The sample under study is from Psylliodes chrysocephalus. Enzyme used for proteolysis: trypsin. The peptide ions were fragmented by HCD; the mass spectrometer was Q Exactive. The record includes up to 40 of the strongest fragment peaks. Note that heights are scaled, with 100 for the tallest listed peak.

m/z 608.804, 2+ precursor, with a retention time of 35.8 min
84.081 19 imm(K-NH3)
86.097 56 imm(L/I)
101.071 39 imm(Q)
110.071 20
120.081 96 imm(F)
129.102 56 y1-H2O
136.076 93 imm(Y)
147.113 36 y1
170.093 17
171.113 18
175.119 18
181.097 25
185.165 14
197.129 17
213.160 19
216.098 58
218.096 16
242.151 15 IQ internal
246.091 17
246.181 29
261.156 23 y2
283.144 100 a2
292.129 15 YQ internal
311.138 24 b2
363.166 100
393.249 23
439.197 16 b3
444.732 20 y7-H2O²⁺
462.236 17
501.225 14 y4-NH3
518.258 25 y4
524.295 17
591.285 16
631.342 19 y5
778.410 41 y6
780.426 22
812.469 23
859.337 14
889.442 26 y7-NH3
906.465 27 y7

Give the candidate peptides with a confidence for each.
FYQFIQENK [0.99]

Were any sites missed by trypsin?
Count: 0.

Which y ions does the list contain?
y1, y2, y4, y5, y6 and y7.